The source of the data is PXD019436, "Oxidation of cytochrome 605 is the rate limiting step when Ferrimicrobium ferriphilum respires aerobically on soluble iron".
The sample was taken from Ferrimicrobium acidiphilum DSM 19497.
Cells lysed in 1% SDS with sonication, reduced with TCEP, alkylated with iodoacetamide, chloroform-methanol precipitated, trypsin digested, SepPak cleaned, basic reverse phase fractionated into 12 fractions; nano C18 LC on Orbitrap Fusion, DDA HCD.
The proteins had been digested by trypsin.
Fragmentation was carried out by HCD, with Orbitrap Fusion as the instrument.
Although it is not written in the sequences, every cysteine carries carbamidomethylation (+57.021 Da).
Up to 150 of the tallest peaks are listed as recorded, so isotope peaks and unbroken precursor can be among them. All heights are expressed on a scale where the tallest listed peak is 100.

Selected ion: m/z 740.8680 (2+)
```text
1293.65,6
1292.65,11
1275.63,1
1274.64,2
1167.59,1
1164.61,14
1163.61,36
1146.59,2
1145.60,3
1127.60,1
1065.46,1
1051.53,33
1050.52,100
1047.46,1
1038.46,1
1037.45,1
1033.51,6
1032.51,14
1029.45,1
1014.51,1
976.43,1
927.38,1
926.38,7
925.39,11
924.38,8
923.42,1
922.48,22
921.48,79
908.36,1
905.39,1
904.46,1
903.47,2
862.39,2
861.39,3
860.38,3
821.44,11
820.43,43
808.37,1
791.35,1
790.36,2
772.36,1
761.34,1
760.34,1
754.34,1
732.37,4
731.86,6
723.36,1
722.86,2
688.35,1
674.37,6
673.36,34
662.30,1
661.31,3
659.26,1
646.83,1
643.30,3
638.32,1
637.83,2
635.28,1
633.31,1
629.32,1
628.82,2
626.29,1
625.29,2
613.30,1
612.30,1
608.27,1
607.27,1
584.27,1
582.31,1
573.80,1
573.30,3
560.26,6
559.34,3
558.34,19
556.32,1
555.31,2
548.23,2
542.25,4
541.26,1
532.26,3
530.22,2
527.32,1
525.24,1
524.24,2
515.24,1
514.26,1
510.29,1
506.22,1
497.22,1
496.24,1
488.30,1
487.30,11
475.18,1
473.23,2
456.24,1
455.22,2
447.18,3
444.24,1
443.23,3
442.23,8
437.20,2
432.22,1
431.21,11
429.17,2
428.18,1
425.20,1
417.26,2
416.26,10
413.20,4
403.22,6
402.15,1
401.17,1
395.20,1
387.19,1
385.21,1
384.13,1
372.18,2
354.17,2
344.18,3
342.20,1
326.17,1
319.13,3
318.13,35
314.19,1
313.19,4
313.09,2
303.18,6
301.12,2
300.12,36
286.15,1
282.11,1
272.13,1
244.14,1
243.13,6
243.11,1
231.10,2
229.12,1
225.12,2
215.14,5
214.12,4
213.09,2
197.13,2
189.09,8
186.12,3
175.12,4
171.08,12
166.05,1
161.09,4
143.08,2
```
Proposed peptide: STEIETFDAALQR (prob. 0.99)
Molecular formula: C63H101N17O24; Calculated mass: 1479.7205 Da; Mass error: +0.6 ppm; Backbone bonds with an ion: 11 of 12; Precursor neutral mass: 1479.721 Da
Peak assignments:
y_9: 1050.52
y_8: 921.48
y_7: 820.43
b_3-H2O: 300.12
y_10: 1163.61
b_3: 318.13
y_6: 673.36
y_9+i: 1051.53
y_8+i: 922.48
y_5: 558.34
y_10+i: 1164.61
y_9-H2O: 1032.51
b_2-H2O: 171.08
y_4: 487.30
y_11: 1292.65
y_7+i: 821.44
b_4: 431.21
y_3: 416.26
b_2: 189.09
y_6+i: 674.37
y_2: 303.18
a_4: 403.22
b_5: 560.26
internal EI: 243.13
precursor-H2O^2: 731.86
y_11+i: 1293.65
y_9-H2O+i: 1033.51
internal EI-CO: 215.14
b_5-H2O: 542.25
a_2: 161.09
b_4-H2O: 413.20
y_1: 175.12
internal ALQ: 313.19
precursor-H2O^2+i: 732.37
b_6: 661.31
b_6-H2O: 643.30
internal TEI: 344.18
y_10-H2O^2: 573.30
a_5: 532.26
b_3+i: 319.13
y_10-H2O: 1145.60
y_5+i: 559.34
y_11-H2O: 1274.64
b_3-H2O+i: 301.12
internal TE: 231.10
internal AA: 143.08
y_11-H2O^2: 637.83
internal EI-H2O: 225.12
internal EIE: 372.18
b_7-H2O: 790.36
internal TEIE: 473.23
y_8-H2O: 903.47
internal EIE-H2O: 354.17
internal TE-H2O: 213.09
y_10-H2O+i: 1146.59
y_3+i: 417.26
y_8-NH3: 904.46
internal TEI-H2O: 326.17
y_11-H2O+i: 1275.63
y_10-H2O^2+i: 573.80
y_10^2: 582.31
b_10-H2O: 1047.46
b_9-H2O: 976.43
y_4+i: 488.30
y_11-H2O^2+i: 638.32
b_7: 808.37
internal ALQ+i: 314.19
b_8-H2O: 905.39
y_12-H2O^2: 688.35
y_2-NH3: 286.15
a_6: 633.31
internal EI+i: 244.14
y_11^2: 646.83